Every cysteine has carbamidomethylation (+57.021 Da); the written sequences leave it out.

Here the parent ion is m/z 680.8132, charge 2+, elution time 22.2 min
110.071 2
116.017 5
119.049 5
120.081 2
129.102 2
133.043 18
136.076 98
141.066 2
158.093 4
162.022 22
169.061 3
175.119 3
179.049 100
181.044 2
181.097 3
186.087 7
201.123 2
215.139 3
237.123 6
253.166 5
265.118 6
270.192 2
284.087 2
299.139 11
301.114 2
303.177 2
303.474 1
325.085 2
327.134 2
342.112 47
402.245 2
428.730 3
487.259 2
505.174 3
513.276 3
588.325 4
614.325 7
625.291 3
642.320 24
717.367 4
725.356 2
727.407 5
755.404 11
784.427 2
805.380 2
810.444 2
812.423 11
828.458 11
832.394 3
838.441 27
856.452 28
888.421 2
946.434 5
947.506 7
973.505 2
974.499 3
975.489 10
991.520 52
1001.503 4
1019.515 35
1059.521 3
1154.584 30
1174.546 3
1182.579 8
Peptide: LRENELTYYC
Match probability: 99%
Also possible: none
Mods: only the fixed ones
Error: -0.8 ppm
Bonds covered: 7 of 9
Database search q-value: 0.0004
From protein: CD59 glycoprotein (CD59, P13987)
Location: 79-88
Measured neutral mass: 1359.612 Da
Peaks accounted for: 133.043: Imm-C(cam), 136.076: Imm-Y, 179.049: y1+, 215.139: LT internal, 237.123: TY-CO internal, 253.166: b2-NH3+, 265.118: TY internal, 270.192: b2+, 299.139: YY-CO internal, 327.134: YY internal, 342.112: y2+, 428.730: b7++, 505.174: y3+, 513.276: b4+, 614.325: a5+, 625.291: b5-NH3+, 642.320: b5+, 727.407: a6+, 755.404: b6+, 828.458: a7+, 838.441: b7-H2O+, 856.452: b7+, 991.520: a8+, 1001.503: b8-H2O+, 1019.515: b8+, 1154.584: a9+, 1182.579: b9+

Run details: Sample origin: Homo sapiens. Digested with trypsin. MS instrument: Q Exactive HF.